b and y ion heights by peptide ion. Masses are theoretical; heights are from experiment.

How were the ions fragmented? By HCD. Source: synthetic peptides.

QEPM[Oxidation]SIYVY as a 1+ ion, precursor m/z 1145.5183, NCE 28
888.42, 100 y7;
865.38, 45 b7;
702.31, 52 b6;
589.23, 21 b5;
502.20, 13 b4;
355.16, 8 b3;
281.15, 2 y2;
258.11, 9 b2

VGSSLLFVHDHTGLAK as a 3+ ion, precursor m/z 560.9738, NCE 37
1237.67, 20 y11;
1124.58, 73 y10;
977.52, 52 y9;
878.45, 100 y8;
791.42, 24 y15++;
762.91, 12 y14++;
741.39, 55 y7;
719.40, 13 y13++;
675.88, 13 y12++;
626.36, 56 y6;
619.34, 48 y11++;
562.80, 53 y10++;
557.33, 4 b6;
489.30, 23 y5;
489.26, 11 y9++;
439.73, 58 y8++;
388.26, 29 y4;
331.23, 10 y3;
244.13, 14 b3;
218.15, 48 y2;
157.10, 72 b2;
147.11, 61 y1

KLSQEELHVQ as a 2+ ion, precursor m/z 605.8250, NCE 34
1082.55, 13 y9;
1064.57, 6 b9;
969.46, 33 y8;
965.51, 17 b8;
882.43, 4 y7;
828.45, 43 b7;
754.37, 9 y6;
715.36, 8 b6;
586.32, 4 b5;
532.79, 12 b9++;
496.29, 12 y4;
485.24, 2 y8++;
483.26, 63 b8++;
383.20, 33 y3;
329.22, 4 b3;
246.14, 30 y2;
242.19, 14 b2;
147.08, 100 y1

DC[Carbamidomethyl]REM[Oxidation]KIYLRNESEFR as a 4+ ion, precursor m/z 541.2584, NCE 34
836.34, 3 b6;
781.35, 2 y6;
727.89, 7 y11++;
708.24, 5 b5;
683.00, 1 y15+++;
667.30, 2 y5;
663.84, 48 y10++;
629.66, 3 y14+++;
614.28, 1 b14+++;
607.30, 100 y9++;
571.27, 1 b13+++;
561.21, 12 b4;
556.75, 1 b8++;
542.26, 9 b12+++;
538.26, 6 y4;
534.61, 6 y12+++;
525.77, 61 y8++;
499.24, 1 b11+++;
485.60, 3 y11+++;
475.22, 6 b7++;
469.23, 3 y7++;
461.23, 7 b10+++;
451.23, 2 y3;
442.90, 2 y10+++;
432.17, 3 b3;
418.67, 3 b6++;
409.19, 1 b9+++;
354.63, 1 b5++;
334.16, 1 y5++;
322.19, 23 y2;
317.15, 1 b7+++;
281.11, 2 b4++;
276.06, 2 b2;
269.63, 1 y4++;
226.12, 2 y3++;
216.59, 1 b3++;
175.12, 9 y1

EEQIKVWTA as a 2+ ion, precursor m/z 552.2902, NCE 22
1014.53, 5 b8;
974.53, 1 y8;
913.48, 32 b7;
845.49, 38 y7;
727.40, 15 b6;
717.43, 43 y6;
604.35, 90 y5;
507.77, 31 b8++;
500.24, 15 b4;
487.77, 3 y8++;
476.25, 16 y4;
457.24, 4 b7++;
423.25, 19 y7++;
387.15, 26 b3;
377.18, 20 y3;
259.09, 27 b2;
191.10, 100 y2